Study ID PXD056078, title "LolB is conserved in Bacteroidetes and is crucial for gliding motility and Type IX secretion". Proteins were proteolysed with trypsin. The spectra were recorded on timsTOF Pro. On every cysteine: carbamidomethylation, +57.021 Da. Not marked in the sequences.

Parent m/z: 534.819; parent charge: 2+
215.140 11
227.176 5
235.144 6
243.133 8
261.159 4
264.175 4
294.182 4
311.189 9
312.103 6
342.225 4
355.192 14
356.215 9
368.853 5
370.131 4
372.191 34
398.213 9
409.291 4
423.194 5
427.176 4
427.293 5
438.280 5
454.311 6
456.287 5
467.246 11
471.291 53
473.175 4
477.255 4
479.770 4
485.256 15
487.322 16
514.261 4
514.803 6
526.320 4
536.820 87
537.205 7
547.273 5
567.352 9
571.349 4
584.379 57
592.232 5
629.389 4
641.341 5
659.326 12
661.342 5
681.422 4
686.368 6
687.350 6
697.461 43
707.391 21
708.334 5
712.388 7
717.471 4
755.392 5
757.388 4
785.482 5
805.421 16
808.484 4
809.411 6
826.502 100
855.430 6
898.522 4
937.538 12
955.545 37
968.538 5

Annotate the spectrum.
471.29 = y4, 584.38 = y5, 697.46 = y6, 826.50 = y7, 955.55 = y8, 243.13 = b2, 485.26 = b4, 355.19 = y3-NH3, 567.35 = y5-NH3, 808.48 = y7-H2O, 937.54 = y8-H2O, 467.25 = b4-H2O, 215.14 = a2, 227.18 = int(LL), 356.22 = int(ELL)

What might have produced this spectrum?
LEELLVQPK
ID confidence: 99%

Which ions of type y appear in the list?
y4, y5, y6, y7 and y8.

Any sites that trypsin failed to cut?
Zero missed sites.